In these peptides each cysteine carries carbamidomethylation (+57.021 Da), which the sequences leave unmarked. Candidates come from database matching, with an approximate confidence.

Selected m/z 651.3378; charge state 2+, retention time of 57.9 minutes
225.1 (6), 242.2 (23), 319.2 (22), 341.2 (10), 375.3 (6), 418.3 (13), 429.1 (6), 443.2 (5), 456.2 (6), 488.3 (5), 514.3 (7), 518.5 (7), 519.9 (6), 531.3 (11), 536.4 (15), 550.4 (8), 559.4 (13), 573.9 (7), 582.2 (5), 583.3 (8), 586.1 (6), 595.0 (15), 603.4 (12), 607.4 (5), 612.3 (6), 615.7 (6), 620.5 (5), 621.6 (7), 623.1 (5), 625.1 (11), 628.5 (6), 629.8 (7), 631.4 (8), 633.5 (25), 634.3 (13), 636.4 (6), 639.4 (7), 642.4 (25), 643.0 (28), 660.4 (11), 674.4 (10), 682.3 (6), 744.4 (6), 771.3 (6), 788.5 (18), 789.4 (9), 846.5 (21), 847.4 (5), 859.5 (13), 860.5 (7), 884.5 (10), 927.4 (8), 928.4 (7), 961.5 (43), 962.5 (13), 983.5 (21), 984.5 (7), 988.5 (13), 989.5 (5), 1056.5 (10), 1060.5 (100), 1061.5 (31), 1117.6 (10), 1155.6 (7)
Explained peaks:
y3 +SGR	319.2
y4 +V	418.3
y5 +L	531.3
y6 +E	660.4
y7 +E	789.4
y8 +G	846.5
y9 +D	961.5
y10 +V	1060.5
y11++ +Q	595.0
b2 +IQ	242.2
b3 +V	341.2
b4 +D	456.2
b7 +GEE	771.3
b8 +L	884.5
b9 +V	983.5
y5-NH3	514.3
b2-NH3	225.1
y8 M+1	847.4
y9 M+1	962.5
b9 M+1	984.5
y10 M+1	1061.5
Candidates, best first:
1) IQVDGEELVSGR - 99%
Mods: none
Elemental formula: C54H92N16O21
Bond coverage: 9 of 11
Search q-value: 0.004
Protein match: Basement membrane-specific heparan sulfate proteoglycan core protein (HSPG2, P98160)
Protein positions: 4307-4318
Organism: Homo sapiens
Measured neutral mass: 1300.661 Da

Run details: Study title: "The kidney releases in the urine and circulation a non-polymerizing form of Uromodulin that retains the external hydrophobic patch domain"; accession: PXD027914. The material is from Homo sapiens. Experimental condition: method: Orbitrap Fusion Lumos, trypsin digest, CID. Protein digestion was performed with trypsin. The fragments were produced by CID. Fragment tolerance: 0.5 m/z.